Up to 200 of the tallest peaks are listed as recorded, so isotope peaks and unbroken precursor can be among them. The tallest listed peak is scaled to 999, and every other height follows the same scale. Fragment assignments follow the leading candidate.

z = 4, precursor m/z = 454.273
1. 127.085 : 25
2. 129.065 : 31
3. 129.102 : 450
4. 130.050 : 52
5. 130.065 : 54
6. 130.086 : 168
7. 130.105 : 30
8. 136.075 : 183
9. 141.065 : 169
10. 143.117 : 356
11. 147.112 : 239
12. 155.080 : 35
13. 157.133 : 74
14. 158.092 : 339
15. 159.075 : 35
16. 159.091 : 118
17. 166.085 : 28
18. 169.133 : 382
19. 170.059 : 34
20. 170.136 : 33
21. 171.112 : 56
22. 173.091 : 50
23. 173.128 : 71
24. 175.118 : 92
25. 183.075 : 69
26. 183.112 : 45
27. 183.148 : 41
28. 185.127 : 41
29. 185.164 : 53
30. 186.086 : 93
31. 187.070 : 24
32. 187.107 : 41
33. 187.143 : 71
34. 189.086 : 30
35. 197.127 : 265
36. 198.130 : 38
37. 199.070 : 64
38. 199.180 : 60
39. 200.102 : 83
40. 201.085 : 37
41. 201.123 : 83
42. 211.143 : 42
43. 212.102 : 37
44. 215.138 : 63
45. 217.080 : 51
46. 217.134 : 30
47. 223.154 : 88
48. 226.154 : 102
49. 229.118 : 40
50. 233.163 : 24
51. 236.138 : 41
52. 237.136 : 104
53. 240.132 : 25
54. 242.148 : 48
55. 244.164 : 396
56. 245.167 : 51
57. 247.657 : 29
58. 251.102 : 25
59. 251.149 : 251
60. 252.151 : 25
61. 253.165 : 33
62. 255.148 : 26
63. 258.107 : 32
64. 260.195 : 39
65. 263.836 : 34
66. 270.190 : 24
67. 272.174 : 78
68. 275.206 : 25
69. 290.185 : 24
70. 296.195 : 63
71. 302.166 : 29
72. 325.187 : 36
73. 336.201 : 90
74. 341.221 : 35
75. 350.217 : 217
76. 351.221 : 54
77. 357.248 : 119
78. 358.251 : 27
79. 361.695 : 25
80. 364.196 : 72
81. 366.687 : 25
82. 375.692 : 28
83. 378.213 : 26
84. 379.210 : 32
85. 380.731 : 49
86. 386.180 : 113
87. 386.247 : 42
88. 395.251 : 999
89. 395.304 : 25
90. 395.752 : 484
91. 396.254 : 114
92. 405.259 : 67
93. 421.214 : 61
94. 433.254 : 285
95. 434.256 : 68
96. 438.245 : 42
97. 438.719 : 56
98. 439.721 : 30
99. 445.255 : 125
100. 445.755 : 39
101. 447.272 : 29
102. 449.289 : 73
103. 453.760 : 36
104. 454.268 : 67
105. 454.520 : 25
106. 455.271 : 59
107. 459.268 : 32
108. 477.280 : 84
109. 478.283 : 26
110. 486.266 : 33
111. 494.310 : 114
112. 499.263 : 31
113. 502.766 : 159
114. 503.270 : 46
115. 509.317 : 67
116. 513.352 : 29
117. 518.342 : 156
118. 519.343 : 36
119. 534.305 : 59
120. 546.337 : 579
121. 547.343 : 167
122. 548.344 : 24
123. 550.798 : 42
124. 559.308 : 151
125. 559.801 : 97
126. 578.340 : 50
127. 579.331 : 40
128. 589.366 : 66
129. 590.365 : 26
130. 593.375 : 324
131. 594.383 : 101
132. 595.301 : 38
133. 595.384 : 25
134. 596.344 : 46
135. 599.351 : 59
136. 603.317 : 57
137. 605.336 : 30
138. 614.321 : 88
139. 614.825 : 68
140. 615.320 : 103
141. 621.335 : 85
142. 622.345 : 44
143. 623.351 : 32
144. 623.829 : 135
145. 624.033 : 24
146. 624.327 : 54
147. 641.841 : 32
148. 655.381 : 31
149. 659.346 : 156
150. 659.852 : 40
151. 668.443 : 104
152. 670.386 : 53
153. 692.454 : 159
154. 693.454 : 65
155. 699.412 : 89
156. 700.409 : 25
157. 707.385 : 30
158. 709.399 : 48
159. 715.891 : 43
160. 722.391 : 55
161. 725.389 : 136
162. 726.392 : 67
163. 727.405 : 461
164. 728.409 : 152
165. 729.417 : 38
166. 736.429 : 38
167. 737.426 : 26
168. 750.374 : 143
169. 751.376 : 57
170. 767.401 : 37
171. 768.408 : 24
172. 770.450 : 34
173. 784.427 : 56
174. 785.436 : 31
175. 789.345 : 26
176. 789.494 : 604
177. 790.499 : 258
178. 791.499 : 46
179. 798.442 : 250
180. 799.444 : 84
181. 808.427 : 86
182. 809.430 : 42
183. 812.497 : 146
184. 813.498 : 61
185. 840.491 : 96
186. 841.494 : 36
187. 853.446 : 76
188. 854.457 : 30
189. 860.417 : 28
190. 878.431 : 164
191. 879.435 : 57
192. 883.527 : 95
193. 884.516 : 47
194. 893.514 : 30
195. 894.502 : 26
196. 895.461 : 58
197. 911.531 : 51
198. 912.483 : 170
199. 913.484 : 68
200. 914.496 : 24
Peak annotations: y1-H2O at 129.102, y1-NH3 at 130.086, y1 at 147.112, a2 at 158.092, b2 at 186.086, y2-H2O at 226.154, internal-AGI at 242.148, y2 at 244.164, y2 isotope at 245.167, y4++ at 247.657, internal-EAG at 258.107, y7+++ at 263.836, internal-PVV at 296.195, internal-VVH at 336.201, internal-VHL at 350.217, internal-VHL isotope at 351.221, y3 at 357.248, y3 isotope at 358.251, y7++ at 395.251, y7++ isotope at 395.752, y7++ 2nd isotope at 396.254, internal-PVVH at 433.254, internal-PVVH isotope at 434.256, b4-NH3 at 438.245, internal-VHLP at 447.272, parent++++ at 454.268, parent++++ isotope at 454.520, y4-NH3 at 477.280, y4-NH3 isotope at 478.283, internal-RLSE at 486.266, y4 at 494.310, internal-PVVHL at 546.337, internal-PVVHL isotope at 547.343, internal-PVVHL 2nd isotope at 548.344, y5 at 593.375, y5 isotope at 594.383, y5 2nd isotope at 595.384, b6 at 655.381, b7-NH3 at 767.401, b7-NH3 isotope at 768.408, b7 at 784.427, b7 isotope at 785.436, y7 at 789.494, y7 isotope at 790.499, y7 2nd isotope at 791.499, b9-NH3 at 895.461, b9 at 912.483, b9 isotope at 913.484, b9 2nd isotope at 914.496
Top hit: NALRLSEAGIPVVHLPK, probability 99%
Chemical formula: C82H140N24O22; Matched intensity: 42%; Backbone bonds with an ion: 10 of 16; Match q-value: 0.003; Precursor neutral mass: 1813.063 Da; Residues whose order the peaks leave open: N1-A2, L3-S6, A8-G9, P11-V12

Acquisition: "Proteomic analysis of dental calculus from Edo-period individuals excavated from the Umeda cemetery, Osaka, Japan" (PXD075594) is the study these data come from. The sample: organism: Homo sapiens; material: dental calculus (archaeological). Proteolysis was carried out with trypsin. Spectra from Q Exactive Plus, fragmentation method HCD.